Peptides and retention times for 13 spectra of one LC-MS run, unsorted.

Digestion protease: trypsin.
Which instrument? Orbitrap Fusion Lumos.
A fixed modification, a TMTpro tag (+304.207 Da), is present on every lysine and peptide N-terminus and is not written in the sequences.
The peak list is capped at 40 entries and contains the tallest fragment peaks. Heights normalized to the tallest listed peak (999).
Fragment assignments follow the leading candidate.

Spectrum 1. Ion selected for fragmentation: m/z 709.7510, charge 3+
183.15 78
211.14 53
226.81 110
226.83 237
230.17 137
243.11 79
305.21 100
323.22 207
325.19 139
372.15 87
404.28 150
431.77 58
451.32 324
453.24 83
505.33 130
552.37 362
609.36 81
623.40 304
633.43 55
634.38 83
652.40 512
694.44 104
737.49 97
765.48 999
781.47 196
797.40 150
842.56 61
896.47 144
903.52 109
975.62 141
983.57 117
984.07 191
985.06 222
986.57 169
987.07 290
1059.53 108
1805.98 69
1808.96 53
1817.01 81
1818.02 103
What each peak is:
y1 +K 451.32
y2 +T 552.37
y3 +A 623.40
y4 +A 694.44
y5 +S 781.47
b1 +V 404.28
b2 +T 505.33
b3 +F 652.40
b4 +L 765.48
b6 +PI 975.62
b3-18 634.38
a4 737.49
LP-28 internal 183.15
LP internal 211.14
NQ internal 243.11
PIN internal 325.19
NQE internal 372.15
PINQ internal 453.24
whole tag 305.21
Sequence: VTFLPINQESAATK
Probability correct: 99%
Not ruled out: none
Recorded at 78.1 min

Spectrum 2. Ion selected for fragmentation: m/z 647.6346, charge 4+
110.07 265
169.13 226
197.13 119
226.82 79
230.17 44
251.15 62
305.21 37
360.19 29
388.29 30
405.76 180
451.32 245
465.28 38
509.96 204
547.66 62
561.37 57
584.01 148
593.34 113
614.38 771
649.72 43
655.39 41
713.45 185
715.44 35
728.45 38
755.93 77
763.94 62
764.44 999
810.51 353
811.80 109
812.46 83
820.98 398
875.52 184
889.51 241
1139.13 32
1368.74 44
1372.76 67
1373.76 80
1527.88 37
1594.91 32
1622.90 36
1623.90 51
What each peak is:
y1 +K 451.32
y2 +Y 614.38
y3 +V 713.45
y4 +P 810.51
y4^2 405.76
b4^2 561.37
b7 +QYD 1527.88
b7^2 764.44
b7^3 509.96
b8^2 +L 820.98
b8^3 547.66
b9^2 +H 889.51
b9^3 593.34
b7-17^2 755.93
PV-28 internal 169.13
PV internal 197.13
LH internal 251.15
PVY internal 360.19
imm(H) 110.07
whole tag 305.21
Sequence: KLRDQYDLHPVYK
Probability correct: 99%
Not ruled out: none
Recorded at 54.2 min

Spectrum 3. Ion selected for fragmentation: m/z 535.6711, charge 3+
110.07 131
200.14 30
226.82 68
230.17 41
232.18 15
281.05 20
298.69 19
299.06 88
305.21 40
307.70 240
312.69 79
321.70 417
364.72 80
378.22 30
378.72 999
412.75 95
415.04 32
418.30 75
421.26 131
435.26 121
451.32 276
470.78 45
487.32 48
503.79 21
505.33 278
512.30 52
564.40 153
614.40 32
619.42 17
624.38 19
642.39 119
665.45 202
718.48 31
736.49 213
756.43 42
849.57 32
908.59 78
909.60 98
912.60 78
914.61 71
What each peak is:
y1 +K 451.32
y2 +L 564.40
y3 +T 665.45
y4 +A 736.49
y5 +I 849.57
b1 +L 418.30
b2 +S 505.33
b3 +H 642.39
b3^2 321.70
b4 +N 756.43
b4^2 378.72
b5^2 +I 435.26
b6^2 +A 470.78
y4-18 718.48
b2-18 487.32
b3-18 624.38
b3-18^2 312.69
b7-18^2 512.30
a3 614.40
imm(H) 110.07
whole tag 305.21
Sequence: LSHNIATLK
Probability correct: 99%
Not ruled out: none
Recorded at 56.9 min

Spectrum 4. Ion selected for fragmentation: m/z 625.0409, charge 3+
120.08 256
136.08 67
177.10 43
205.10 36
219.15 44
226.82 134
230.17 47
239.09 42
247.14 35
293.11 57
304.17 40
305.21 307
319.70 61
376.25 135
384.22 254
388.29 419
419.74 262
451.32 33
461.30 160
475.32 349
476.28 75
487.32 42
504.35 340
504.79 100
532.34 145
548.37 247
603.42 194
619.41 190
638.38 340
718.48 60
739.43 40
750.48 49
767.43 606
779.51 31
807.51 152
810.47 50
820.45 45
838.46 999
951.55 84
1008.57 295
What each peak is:
y2 +KP 548.37
y3 +A 619.41
y4 +V 718.48
b1 +A 376.25
b2 +V 475.32
b3 +Y 638.38
b4 +E 767.43
b5 +A 838.46
b6 +I 951.55
b7 +G 1008.57
b5-18 820.45
a4 739.43
a5 810.47
GF-28 internal 177.10
GF internal 205.10
FV-28 internal 219.15
FV internal 247.14
YE internal 293.11
GFV internal 304.17
AK internal 504.35
VAK internal 603.42
FVAK internal 750.48
imm(F) 120.08
imm(Y) 136.08
whole tag 305.21
Sequence: AVYEAIGFVAKP
Probability correct: 99%
Not ruled out: none
Recorded at 85.0 min

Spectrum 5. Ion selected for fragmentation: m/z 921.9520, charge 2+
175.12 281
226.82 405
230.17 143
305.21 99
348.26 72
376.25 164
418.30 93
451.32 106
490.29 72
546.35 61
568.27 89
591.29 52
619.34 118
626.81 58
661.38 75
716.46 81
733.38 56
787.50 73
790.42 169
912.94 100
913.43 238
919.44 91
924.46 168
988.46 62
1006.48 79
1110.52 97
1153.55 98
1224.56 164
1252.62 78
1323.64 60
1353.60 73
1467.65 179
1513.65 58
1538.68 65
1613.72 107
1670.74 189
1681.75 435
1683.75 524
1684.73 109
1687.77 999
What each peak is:
y1 +R 175.12
y5 591.29
y8 +SFV 924.46
y10 +GE 1110.52
y11 +N 1224.56
y12 +E 1353.60
y13 +N 1467.65
b1 +A 376.25
b2 +N 490.29
b3 +E 619.34
b4 +N 733.38
b6 +GE 919.44
b7 +S 1006.48
b8 +F 1153.55
b9 +V 1252.62
b10 +A 1323.64
b7-18 988.46
a1 348.26
prec-18^2 912.94
prec-17^2 913.43
whole tag 305.21
Sequence: ANENGESFVAMVDR
Probability correct: 99%
Not ruled out: none
Recorded at 66.2 min

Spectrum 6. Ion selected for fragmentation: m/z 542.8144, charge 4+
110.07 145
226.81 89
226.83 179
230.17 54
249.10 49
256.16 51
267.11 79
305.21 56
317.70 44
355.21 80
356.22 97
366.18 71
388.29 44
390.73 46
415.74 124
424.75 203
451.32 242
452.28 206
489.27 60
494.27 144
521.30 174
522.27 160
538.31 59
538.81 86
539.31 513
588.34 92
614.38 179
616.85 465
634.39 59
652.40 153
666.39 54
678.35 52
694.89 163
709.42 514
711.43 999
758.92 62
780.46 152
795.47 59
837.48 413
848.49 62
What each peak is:
y1 +K 451.32
y2 +Y 614.38
y3 +P 711.43
y3^2 356.22
y4 +H 848.49
y4^2 424.75
y5^2 +E 489.27
y6^2 +V 538.81
y7^2 +V 588.34
y8^2 +G 616.85
y9^2 +V 666.39
y10^2 +G 694.89
y12^2 +GA 758.92
b1 +F 452.28
b2 +S 539.31
b3 +L 652.40
b4 +G 709.42
b5 +A 780.46
b6 +G 837.48
b2-18 521.30
b3-18 634.39
prec-18^4 538.31
EH-18 internal 249.10
VGV internal 256.16
EH internal 267.11
VEH internal 366.18
imm(H) 110.07
whole tag 305.21
Sequence: FSLGAGVGVVEHPYK
Probability correct: 99%
Not ruled out: none
Recorded at 73.7 min

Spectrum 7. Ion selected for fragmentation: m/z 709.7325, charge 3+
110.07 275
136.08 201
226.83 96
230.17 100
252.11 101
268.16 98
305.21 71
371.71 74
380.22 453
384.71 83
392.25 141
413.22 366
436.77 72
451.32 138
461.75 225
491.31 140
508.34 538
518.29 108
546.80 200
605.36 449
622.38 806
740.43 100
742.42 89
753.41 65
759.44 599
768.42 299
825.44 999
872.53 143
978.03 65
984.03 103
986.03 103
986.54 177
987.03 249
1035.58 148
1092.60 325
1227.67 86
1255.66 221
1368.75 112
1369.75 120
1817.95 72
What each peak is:
y1 +K 451.32
y2 +G 508.34
y3 +N 622.38
y4 +H 759.44
y4^2 380.22
y5 +I 872.53
y5^2 436.77
y6^2 +Y 518.29
y7^2 +G 546.80
b1 +S 392.25
b2 +V 491.31
b3 +N 605.36
b4 +Y 768.42
b5 +G 825.44
b7 +PL 1035.58
b8 +G 1092.60
b9 +Y 1255.66
b10 +I 1368.75
b11^2 +H 753.41
y4-17 742.42
y4-17^2 371.71
a4 740.43
a9 1227.67
HN internal 252.11
GPL internal 268.16
imm(H) 110.07
imm(Y) 136.08
whole tag 305.21
b10 M+1 1369.75
Sequence: SVNYGPLGYIHNGK
Probability correct: 99%
Not ruled out: none
Recorded at 65.9 min

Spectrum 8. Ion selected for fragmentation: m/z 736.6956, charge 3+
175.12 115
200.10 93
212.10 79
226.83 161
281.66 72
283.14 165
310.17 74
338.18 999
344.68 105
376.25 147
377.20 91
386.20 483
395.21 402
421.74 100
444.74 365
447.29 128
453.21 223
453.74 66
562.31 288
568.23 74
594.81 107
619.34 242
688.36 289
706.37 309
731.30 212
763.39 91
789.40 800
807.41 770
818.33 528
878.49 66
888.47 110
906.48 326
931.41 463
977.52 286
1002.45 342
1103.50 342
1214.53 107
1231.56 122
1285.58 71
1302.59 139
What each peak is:
y1 +R 175.12
y2 +Y 338.18
y3 +D 453.21
y4 +D 568.23
y5 +Y 731.30
y6 +S 818.33
y7 +L 931.41
y8 +A 1002.45
y9 +T 1103.50
y10 +Q 1231.56
y11 +A 1302.59
b1 +A 376.25
b2 +A 447.29
b3 +D 562.31
b4 +G 619.34
b5 +S 706.37
b6 +T 807.41
b7 +V 906.48
b8 +A 977.52
y10-17 1214.53
b5-18 688.36
b6-18 789.40
b7-18 888.47
a7 878.49
AQ internal 200.10
Sequence: AADGSTVAQTALSYDDYR
Probability correct: 99%
Not ruled out: none
Recorded at 63.4 min

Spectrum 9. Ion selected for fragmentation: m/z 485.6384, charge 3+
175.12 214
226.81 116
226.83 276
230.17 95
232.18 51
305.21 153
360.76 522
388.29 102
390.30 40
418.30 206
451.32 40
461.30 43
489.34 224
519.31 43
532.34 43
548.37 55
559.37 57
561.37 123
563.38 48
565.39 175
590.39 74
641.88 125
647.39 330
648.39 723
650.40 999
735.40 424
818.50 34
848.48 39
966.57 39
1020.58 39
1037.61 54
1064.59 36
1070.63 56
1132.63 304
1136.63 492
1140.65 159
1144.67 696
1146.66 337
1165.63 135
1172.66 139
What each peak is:
y1 +R 175.12
y3^2 +LK 360.76
y5 +MD 966.57
y6 +A 1037.61
y6^2 519.31
b1 +L 418.30
b2 +A 489.34
b4 +MD 735.40
b5 +L 848.48
y2-17 590.39
y4-17 818.50
y6-17 1020.58
a1 390.30
whole tag 305.21
Sequence: LAMDLKR
Probability correct: 99%
Not ruled out: none
Recorded at 59.2 min

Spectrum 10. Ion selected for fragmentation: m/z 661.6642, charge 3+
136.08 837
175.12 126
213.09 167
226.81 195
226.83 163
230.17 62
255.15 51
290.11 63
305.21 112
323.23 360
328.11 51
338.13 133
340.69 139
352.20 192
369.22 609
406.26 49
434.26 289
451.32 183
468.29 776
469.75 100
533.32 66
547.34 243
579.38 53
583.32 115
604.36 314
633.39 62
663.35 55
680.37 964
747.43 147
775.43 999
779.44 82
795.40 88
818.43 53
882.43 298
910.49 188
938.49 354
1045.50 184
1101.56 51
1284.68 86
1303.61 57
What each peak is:
y1 +R 175.12
y3 +PP 369.22
y4 +V 468.29
y5 +D 583.32
y6 +P 680.37
y6^2 340.69
y7 +D 795.40
y8 +S 882.43
y9 +Y 1045.50
b1 +E 434.26
b2 +L 547.34
b3 +G 604.36
b5 +GN 775.43
b6 +Y 938.49
b7 +Y 1101.56
b9 +SD 1303.61
y2-17 255.15
y3-17 352.20
a1 406.26
a5 747.43
a6 910.49
DP internal 213.09
DPD internal 328.11
imm(Y) 136.08
whole tag 305.21
Sequence: ELGGNYYSDPDVPPR
Probability correct: 99%
Not ruled out: none
Recorded at 58.0 min

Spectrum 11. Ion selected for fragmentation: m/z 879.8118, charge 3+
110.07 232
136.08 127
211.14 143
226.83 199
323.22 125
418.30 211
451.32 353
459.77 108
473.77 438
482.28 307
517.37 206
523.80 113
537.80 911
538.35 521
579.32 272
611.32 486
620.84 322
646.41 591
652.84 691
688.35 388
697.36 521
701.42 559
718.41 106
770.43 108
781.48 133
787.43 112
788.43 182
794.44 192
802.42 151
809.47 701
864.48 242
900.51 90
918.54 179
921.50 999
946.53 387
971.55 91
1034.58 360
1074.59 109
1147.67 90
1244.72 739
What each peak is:
y1 +K 451.32
y2 +S 538.35
y3 +Y 701.42
y4 +Y 864.48
y5 +G 921.50
y6 +I 1034.58
y7 +L 1147.67
y8 +P 1244.72
b1 +L 418.30
b2 +V 517.37
b3 +E 646.41
b4 +Y 809.47
b5 +H 946.53
b5^2 473.77
b6 +Q 1074.59
b6^2 537.80
b7^2 +M[Oxidation] 611.32
b9^2 +TA 697.36
b11^2 +PL 802.42
b8-18^2 652.84
b9-18^2 688.35
a4 781.48
a5 918.54
PL internal 211.14
imm(H) 110.07
imm(Y) 136.08
Sequence: LVEYHQM[Oxidation]TAPLIGYYSK
Probability correct: 99%
Not ruled out: none
Recorded at 73.0 min

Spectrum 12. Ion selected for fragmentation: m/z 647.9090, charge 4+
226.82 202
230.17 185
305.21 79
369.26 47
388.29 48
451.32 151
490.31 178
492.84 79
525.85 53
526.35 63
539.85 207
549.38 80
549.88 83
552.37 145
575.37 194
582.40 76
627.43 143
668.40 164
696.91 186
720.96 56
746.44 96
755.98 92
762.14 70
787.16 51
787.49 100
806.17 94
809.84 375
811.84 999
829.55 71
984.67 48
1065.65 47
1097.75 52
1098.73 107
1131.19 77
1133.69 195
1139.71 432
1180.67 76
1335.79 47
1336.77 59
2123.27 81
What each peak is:
y1 +K 451.32
y2 +T 552.37
y3 +K 984.67
y3^2 492.84
y4 +I 1097.75
y4^2 549.38
y6^2 +GV 627.43
y9^2 +AAD 755.98
b1^2 +K 369.26
b4^2 +AGN 490.31
b5^2 +V 539.85
b6^2 +A 575.37
b8 +AD 1335.79
b8^2 668.40
b9^2 +G 696.91
b10^2 +V 746.44
whole tag 305.21
y4^2 M+1 549.88
Sequence: KAGNVAADGVIKTK
Probability correct: 99%
Not ruled out: none
Recorded at 52.9 min

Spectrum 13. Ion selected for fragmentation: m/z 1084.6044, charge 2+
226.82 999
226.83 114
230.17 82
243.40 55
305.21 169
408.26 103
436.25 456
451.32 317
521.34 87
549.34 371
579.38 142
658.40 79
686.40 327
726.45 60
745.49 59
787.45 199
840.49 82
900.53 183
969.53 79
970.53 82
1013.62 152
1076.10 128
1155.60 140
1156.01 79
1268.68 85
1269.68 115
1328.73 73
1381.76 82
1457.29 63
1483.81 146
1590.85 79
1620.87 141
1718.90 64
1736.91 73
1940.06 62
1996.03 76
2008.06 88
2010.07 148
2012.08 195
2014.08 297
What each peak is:
y1 +K 451.32
y2 +Q 579.38
y3 +F 726.45
y4 +N 840.49
y5 +E 969.53
y7 +GE 1155.60
y8 +L 1268.68
y9 +L 1381.76
b1 +M 436.25
b2 +I 549.34
b3 +H 686.40
b4 +T 787.45
b5 +L 900.53
b6 +L 1013.62
b9 +GEE 1328.73
a1 408.26
a2 521.34
a3 658.40
whole tag 305.21
y5 M+1 970.53
y8 M+1 1269.68
Sequence: MIHTLLGEENFQK
Probability correct: 99%
Not ruled out: none
Recorded at 75.0 min